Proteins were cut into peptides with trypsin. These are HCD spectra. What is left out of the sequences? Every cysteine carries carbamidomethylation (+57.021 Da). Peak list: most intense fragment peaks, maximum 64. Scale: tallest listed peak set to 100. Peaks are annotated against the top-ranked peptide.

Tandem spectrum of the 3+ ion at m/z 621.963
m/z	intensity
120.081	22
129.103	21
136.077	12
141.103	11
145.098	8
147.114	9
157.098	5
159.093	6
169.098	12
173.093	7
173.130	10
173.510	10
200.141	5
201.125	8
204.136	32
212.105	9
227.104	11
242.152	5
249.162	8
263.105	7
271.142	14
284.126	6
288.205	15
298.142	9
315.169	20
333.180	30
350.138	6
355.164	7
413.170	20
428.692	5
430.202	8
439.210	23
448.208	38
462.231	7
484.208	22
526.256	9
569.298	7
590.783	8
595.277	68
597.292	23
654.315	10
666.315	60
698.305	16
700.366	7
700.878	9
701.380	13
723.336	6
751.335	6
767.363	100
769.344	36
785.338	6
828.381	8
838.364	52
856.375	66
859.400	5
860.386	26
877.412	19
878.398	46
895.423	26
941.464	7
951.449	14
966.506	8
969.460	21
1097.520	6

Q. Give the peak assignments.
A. 147.114 = y1 +K, 204.136 = y2 +G, 333.180 = y3 +E, 448.208 = y4 +D, 595.277 = y5 +F, 666.315 = y6 +A, 767.363 = y7 +T, 895.423 = y8 +Q, 169.098 = b2 +AP, 298.142 = b3 +E, 355.164 = b4 +G, 484.208 = b5 +E, 597.292 = b6 +L, 654.315 = b7 +G, 769.344 = b8 +D, 856.375 = b9 +S, 969.460 = b10 +L, 1097.520 = b11 +Q, 129.103 = y1-H2O, 315.169 = y3-H2O, 430.202 = y4-H2O, 877.412 = y8-H2O, 878.398 = y8-NH3, 439.210 = y8-H2O(2+), 751.335 = b8-H2O, 838.364 = b9-H2O, 951.449 = b10-H2O, 141.103 = a2, 569.298 = a6, 828.381 = a9, 941.464 = a10, 145.098 = TA-CO internal, 173.093 = TA internal, 173.130 = SL-CO internal, 201.125 = SL internal, 227.104 = PE internal, 242.152 = LQ internal, 263.105 = FD internal, 284.126 = PEG internal, 413.170 = PEGE internal, 526.256 = PEGEL internal, 120.081 = imm. F

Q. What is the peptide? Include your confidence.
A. APEGELGDSLQTAFDEGK 90% / PAEGELGDSLQTAFDEGK 5%
The peaks leave doubt about the order of one residue pair.